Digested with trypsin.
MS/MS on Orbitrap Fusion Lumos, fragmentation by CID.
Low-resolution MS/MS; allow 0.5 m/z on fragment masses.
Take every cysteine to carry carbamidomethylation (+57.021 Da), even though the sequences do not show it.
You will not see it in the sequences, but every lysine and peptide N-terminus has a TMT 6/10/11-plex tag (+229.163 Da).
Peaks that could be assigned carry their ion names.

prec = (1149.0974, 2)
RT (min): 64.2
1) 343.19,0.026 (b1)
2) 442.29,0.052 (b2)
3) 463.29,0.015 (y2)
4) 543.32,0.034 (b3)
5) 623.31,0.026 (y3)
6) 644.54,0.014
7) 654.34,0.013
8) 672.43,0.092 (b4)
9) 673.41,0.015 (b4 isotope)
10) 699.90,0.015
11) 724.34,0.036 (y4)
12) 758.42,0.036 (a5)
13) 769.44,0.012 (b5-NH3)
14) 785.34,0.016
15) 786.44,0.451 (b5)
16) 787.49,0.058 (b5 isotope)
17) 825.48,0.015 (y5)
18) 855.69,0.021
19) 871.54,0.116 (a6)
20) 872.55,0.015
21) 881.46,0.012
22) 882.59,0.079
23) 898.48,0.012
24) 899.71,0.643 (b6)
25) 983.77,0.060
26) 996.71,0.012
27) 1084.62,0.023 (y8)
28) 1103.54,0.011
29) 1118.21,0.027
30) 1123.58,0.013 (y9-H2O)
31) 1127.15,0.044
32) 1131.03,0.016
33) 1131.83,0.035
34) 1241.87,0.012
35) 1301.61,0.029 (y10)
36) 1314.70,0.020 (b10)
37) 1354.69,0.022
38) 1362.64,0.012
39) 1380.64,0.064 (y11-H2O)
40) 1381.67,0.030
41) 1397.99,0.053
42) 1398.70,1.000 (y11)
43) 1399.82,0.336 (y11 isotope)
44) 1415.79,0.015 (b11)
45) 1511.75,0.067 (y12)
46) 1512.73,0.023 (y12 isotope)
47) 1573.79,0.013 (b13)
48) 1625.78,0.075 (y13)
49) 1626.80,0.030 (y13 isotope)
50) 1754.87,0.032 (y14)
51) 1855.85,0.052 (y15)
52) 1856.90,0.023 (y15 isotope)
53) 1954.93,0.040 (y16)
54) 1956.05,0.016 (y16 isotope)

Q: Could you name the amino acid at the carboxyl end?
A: Residue: lysine (K).

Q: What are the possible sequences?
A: IVTENIPCGTTGTTCSK
Certainty: confident, 99%

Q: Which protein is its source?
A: Mucin-5B (MUC5B, Q9HC84), residues 937 to 953.

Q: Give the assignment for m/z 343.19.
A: m/z 343.19 is b1: the first residue (I), charge 1+.